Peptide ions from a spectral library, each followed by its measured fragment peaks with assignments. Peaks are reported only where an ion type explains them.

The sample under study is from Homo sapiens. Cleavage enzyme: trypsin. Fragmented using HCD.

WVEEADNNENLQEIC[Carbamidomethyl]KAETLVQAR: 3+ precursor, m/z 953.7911
159.091	30	immonium W
175.119	9	y1
229.118	5	int(VE)
241.081	3	int(EE-H2O)
246.156	5	y2
258.160	100	a2
259.092	6	int(EE)
286.154	38	b2
289.132	3	int(C[Carbamidomethyl]K)
312.118	3	int(EEA-H2O)
330.129	4	int(EEA)
358.160	3	int(VEE)
374.214	9	y3
415.197	13	b3
473.282	7	y4
516.244	3	a4
544.239	5	b4
586.367	4	y5
588.314	6	y10^2
644.855	3	y11^2
687.414	9	y6
709.376	5	y12^2
773.405	6	y13^2
816.457	8	y7
829.947	4	y14^2
886.969	8	y15^2
887.486	14	y8
951.492	5	y16^2
1008.510	7	y17^2
1015.586	3	y9
1065.533	12	y18^2
1123.046	17	y19^2
1150.057	3	y20-NH3^2
1158.566	16	y20^2
1175.618	8	y10
1214.577	6	y21-NH3^2
1223.085	11	y21^2
1278.600	6	y22-H2O^2
1279.099	12	y22-NH3^2
1287.608	29	y22^2
1337.144	3	y23^2
1337.644	6	y23^2 13C
1417.749	3	y12
Confidence: 99%